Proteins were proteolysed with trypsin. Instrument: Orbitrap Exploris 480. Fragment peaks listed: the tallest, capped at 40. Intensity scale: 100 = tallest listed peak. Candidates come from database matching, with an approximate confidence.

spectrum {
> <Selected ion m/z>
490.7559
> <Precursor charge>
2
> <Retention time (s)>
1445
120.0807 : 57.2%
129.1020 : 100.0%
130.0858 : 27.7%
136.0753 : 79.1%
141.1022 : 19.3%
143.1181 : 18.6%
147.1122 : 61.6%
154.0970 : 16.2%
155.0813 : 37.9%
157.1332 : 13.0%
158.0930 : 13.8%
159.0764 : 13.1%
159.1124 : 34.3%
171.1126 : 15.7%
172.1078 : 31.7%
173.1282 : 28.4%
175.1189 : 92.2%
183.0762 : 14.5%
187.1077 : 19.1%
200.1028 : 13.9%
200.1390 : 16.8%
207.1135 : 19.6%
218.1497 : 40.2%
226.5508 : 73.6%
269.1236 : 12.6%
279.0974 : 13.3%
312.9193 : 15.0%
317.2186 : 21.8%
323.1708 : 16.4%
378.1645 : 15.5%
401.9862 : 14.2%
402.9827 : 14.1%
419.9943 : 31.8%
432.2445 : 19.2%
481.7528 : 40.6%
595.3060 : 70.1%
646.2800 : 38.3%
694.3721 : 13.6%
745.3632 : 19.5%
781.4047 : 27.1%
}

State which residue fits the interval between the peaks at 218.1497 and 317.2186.
Subtraction gives 99.0689, which matches the residue mass of valine (V) (99.0684).

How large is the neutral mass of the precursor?
That works out to 979.497 Da: (m/z − 1.00728) × 2.

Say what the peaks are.
y1 at 147.1122, y2 at 218.1497, y3 at 317.2186, y4 at 432.2445, y5 at 595.3060, y6 at 694.3721, y7 at 781.4047, b2 at 200.1028, y1-H2O at 129.1020, y1-NH3 at 130.0858, y2-H2O at 200.1390, b2-NH3 at 183.0762, b3-H2O at 269.1236, b6-H2O at 646.2800, a2 at 172.1078, parent-H2O 2+ at 481.7528, int. VA-CO at 143.1181, int. AS at 159.0764, int. SV-CO at 159.1124, int. VA at 171.1126, int. SV at 187.1077, int. YD at 279.0974, int. VYD at 378.1645, Y immonium at 136.0753

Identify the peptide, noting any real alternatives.
QASVYDVAK
Match confidence: 0.99
Other possibilities: none in contention